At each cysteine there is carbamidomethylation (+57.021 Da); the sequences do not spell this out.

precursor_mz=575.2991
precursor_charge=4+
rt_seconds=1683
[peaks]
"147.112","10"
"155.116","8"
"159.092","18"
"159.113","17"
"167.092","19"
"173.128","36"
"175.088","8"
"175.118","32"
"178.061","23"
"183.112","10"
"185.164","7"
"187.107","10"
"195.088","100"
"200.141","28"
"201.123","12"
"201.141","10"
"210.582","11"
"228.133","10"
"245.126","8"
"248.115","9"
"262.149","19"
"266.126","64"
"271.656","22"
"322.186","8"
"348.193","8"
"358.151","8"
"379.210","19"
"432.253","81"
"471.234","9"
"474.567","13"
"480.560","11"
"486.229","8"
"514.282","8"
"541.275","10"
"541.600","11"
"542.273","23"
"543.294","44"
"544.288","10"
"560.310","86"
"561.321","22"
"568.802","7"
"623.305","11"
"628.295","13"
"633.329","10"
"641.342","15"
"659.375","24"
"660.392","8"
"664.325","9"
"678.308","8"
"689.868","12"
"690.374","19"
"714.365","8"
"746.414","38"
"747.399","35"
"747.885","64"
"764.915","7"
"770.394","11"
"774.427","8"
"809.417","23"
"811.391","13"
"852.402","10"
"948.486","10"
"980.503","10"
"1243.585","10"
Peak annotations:
159.113 internal SV-CO
167.092 a2
173.128 internal SL-CO
175.118 y1
183.112 internal SL-H2O
187.107 internal SV
195.088 b2
200.141 internal VQ-CO
201.123 internal SL
228.133 internal VQ
245.126 y2-NH3
248.115 b3-H2O
262.149 y2
266.126 b3
271.656 y5-H2O(2+)
322.186 internal HAL
348.193 internal ALY
379.210 b4
432.253 y4
480.560 b14(3+)
542.273 b5
543.294 y5-NH3
560.310 y5
628.295 b12(2+)
641.342 b6
659.375 y6
746.414 y7
764.915 y15(2+)
770.394 b7
811.391 b16-H2O(2+)
First choice: GHALYVEPHGHGPSLSVQGLSR (prob. 0.99)
Mods: none
Elemental formula: C101H156N32O30
Intensity explained: 64%
Bond coverage: 14 of 21
Protein: Zinc transporter ZIP3 (SLC39A3, Q9BRY0)
Residues: 143-164

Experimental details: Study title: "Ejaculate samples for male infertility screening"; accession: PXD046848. Sample origin: Homo sapiens. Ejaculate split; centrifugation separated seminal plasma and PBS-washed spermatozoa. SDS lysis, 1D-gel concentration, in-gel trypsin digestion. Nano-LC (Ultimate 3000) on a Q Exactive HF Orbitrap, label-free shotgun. Sample details: material: spermatozoa; clinical group: healthy normozoospermic fertile. The proteins had been digested by trypsin. The mass spectrometer used for acquisition was Q Exactive HF.